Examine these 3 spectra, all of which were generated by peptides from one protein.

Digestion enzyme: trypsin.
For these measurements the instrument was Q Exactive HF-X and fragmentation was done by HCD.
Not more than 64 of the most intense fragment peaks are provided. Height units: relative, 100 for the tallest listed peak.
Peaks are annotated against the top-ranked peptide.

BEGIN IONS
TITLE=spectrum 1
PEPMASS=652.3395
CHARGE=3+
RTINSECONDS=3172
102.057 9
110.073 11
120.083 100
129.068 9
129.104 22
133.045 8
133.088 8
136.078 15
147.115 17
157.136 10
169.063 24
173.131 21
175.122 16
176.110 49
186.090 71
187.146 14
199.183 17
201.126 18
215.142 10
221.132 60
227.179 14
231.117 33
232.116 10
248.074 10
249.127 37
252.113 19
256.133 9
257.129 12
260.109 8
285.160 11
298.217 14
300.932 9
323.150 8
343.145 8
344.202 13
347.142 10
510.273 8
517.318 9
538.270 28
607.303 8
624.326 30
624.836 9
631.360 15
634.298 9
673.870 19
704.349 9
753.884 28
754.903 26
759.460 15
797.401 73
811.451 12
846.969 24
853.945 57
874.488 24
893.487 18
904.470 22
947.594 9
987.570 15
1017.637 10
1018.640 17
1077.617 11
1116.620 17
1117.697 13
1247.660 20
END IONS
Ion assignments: y1 +R = 175.122 | y5 = 517.318 | y6 +N = 631.360 | y7 +K = 759.460 | y8 +D = 874.488 | y9 +I = 987.570 | y10 +E = 1116.620 | y11 +M = 1247.660 | y12^2 +V = 673.870 | y13^2 +C[Carbamidomethyl] = 753.884 | y14^2 +S = 797.401 | y15^2 +L = 853.945 | y16^2 +T = 904.470 | b2 +FT = 249.127 | b2-H2O = 231.117 | b3-H2O = 344.202 | a2 = 221.132 | int(LS-CO) = 173.131 | int(TL-CO) = 187.146 | int(LS) = 201.126 | int(TL) = 215.142 | int(C[Carbamidomethyl]V-CO) = 232.116 | int(SC[Carbamidomethyl]) = 248.074 | int(C[Carbamidomethyl]V) = 260.109 | int(SC[Carbamidomethyl]V) = 347.142 | imm. E = 102.057 | imm. F = 120.083 | imm. C(cam) = 133.045
Top candidate: FTLSC[Carbamidomethyl]VMEIDKNGSVVR - very high, 99%

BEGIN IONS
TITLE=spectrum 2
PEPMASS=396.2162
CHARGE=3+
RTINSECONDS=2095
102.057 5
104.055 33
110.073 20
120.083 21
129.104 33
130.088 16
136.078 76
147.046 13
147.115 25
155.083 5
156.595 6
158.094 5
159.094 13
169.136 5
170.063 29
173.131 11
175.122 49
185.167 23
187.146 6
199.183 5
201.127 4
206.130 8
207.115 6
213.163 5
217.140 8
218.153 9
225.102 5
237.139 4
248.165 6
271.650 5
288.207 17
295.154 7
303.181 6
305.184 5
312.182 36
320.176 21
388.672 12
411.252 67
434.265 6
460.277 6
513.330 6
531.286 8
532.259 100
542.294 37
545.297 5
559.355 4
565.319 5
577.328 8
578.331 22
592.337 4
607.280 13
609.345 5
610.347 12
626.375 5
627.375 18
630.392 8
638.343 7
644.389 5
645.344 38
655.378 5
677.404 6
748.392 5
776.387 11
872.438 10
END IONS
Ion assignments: y1 +R = 175.122 | y2 +H = 312.182 | y2^2 = 156.595 | y3 +V = 411.252 | y3^2 = 206.130 | y4 +M = 542.294 | y4^2 = 271.650 | y5 +L = 655.378 | b2 +RY = 320.176 | b4 +PD = 532.259 | b5 +L = 645.344 | b6 +M = 776.387 | y1-NH3 = 158.094 | y2-NH3 = 295.154 | a6 = 748.392 | int(VH) = 237.139 | imm. M = 104.055 | imm. H = 110.073 | imm. Y = 136.078
Top candidate: RYPDLMVHR - very high, 99%

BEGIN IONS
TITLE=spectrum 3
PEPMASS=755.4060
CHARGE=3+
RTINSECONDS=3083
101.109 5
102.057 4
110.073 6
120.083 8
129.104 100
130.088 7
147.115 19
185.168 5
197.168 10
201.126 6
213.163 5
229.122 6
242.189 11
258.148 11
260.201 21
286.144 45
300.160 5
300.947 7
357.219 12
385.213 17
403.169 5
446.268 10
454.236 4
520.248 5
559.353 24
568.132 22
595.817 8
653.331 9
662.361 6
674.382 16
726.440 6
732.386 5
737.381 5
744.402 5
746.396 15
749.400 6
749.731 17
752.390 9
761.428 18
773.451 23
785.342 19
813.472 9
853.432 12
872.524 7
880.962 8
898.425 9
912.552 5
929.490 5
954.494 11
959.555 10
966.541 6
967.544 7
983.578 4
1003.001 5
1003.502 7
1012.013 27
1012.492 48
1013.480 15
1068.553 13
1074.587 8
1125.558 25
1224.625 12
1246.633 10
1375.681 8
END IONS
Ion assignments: y1 +K = 147.115 | y2 +L = 260.201 | y4 +GE = 446.268 | y5 +L = 559.353 | y6 +D = 674.382 | y7 +V = 773.451 | y8 +V = 872.524 | y9 +S = 959.555 | y10 +D = 1074.587 | y12 +GD = 1246.633 | y13 +E = 1375.681 | y14^2 +K = 752.390 | y17^2 +SAV = 880.962 | y18^2 +F = 954.494 | y19^2 +D = 1012.013 | y20^2 +I = 1068.553 | b2 +KI = 242.189 | b3 +D = 357.219 | b6 +FSA = 662.361 | b7 +V = 761.428 | b11^2 = 595.817 | b12^2 +D = 653.331 | b16^2 = 853.432 | b19^2 +LGE = 1003.001 | y1-H2O = 129.104 | y1-NH3 = 130.088 | y19-NH3^2 = 1003.502 | b7-NH3 = 744.402 | b14-H2O^2 = 737.381 | a1 = 101.109 | precursor-H2O^3 = 749.400 | precursor-NH3^3 = 749.731 | int(ID-CO) = 201.126 | int(ID) = 229.122 | int(KE) = 258.148 | int(LGE) = 300.160 | imm. E = 102.057 | imm. F = 120.083
Top candidate: KIDFSAVKEGDDSVVDLGELK - very high, 99%
Probably mixed in: DGIVLNLSDESGYK, charge 2, m/z 755.39; its peaks: b3 = 286.144 | b4 = 385.213 | y4 = 454.236 | y7 = 785.342 | y8 = 898.425 | y10 = 1125.558 | y11 = 1224.625

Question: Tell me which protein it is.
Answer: Ribonuclease R (rnr, A0A1D2JW07, Brochothrix thermosphacta).

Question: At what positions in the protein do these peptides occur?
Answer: FTLSCVMEIDKNGSVVR (342-358), RYPDLMVHR (565-573), KIDFSAVKEGDDSVVDLGELK (705-725).

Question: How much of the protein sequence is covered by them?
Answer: 47 of 788 residues; coverage 6%.